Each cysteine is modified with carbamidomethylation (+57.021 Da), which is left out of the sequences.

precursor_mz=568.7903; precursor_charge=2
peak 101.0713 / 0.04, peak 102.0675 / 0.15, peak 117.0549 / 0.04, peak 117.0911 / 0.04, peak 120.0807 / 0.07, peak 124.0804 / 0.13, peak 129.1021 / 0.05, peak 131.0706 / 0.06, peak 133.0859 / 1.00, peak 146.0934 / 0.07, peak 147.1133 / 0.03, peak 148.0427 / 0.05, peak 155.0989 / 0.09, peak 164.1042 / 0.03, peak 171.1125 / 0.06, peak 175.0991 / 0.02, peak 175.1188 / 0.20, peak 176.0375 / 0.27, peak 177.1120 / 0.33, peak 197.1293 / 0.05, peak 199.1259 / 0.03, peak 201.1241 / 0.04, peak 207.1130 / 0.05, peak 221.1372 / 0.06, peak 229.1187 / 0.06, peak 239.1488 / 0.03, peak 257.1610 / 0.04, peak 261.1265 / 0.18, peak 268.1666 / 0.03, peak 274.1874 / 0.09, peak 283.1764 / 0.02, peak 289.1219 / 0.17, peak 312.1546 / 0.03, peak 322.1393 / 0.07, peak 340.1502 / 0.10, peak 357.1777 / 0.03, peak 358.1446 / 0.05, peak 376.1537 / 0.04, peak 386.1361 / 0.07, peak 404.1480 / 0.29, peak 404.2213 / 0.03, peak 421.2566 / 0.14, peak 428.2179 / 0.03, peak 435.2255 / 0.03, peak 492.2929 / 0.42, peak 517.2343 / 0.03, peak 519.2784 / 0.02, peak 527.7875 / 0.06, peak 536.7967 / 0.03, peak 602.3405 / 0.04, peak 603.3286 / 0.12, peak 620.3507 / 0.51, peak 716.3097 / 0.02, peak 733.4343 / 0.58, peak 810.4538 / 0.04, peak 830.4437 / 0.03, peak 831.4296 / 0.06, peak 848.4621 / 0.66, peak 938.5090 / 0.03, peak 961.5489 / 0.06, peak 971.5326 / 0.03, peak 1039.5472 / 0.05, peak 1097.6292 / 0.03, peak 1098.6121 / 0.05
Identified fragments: 175.1188 [y1 +R], 274.1874 [y2 +V], 421.2566 [y3 +F], 492.2929 [y4 +A], 620.3507 [y5 +Q], 733.4343 [y6 +L], 848.4621 [y7 +D], 961.5489 [y8 +L], 176.0375 [b1 +(+27.99)-M(+15.99)], 289.1219 [b2 +L], 404.1480 [b3 +D], 517.2343 [b4 +L], 257.1610 [y2-NH3], 603.3286 [y5-NH3], 830.4437 [y7-H2O], 831.4296 [y7-NH3], 340.1502 [b3-CH4SO], 386.1361 [b3-H2O], 148.0427 [a1], 261.1265 [a2], 376.1537 [a3], 536.7967 [prec-CH4SO(2+)], 201.1241 [internal LD-CO], 229.1187 [internal LD], 357.1777 [internal DLQ], 101.0713 [immonium Q], 120.0807 [immonium F]
Candidate sequences:
1. (+27.99)-M(+15.99)LDLQAFVR	0.90
Modifications: formylation on the N-terminus and oxidation on M1
Elemental formula: C50H81N13O15S
Calculated mass: 1135.5696 Da
Intensity explained: 60%
Taxon: Saccharomyces cerevisiae
Stretches of unproven order: none

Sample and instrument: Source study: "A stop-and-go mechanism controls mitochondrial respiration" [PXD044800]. The sample was obtained from Saccharomyces cerevisiae. The study asks how assembly of respiratory complex IV and ATP synthase (complex V) is coordinated in yeast mitochondria, identifying the protein Mra1 as a brake on complex IV assembly. Mitochondria from wild-type and knockout yeast were analysed by complexome profiling (blue-native gel slices) and by differential label-free proteomics of triplicate mitochondrial preparations. Sample conditions: material: mitochondria. Cleavage enzyme: trypsin. Which instrument? Orbitrap Exploris 480.